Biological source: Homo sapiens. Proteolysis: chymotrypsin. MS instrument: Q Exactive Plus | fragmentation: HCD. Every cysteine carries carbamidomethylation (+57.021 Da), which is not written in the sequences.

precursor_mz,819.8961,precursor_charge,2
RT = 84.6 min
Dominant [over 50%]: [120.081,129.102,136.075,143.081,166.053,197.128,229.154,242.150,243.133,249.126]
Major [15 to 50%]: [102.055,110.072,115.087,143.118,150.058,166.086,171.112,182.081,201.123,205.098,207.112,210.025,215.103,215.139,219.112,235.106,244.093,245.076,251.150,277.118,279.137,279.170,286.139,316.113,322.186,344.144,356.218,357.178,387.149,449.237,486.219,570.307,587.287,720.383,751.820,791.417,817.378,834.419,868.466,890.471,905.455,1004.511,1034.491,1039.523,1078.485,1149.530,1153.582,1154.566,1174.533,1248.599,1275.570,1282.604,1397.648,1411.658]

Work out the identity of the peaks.
150.058 [y1], 249.126 [y2], 570.307 [y5], 868.466 [y8], 1153.582 [y11], 1397.648 [y13], 143.081 [b2], 242.150 [b3], 357.178 [b4], 486.219 [b5], 115.087 [a2], 286.139 [int AVD], 322.186 [int ALH], 344.144 [int VDE], 102.055 [imm(E)], 110.072 [imm(H)]

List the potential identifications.
AAVDENGNNALHLAVM
Certainty: 99%
Not ruled out: none in contention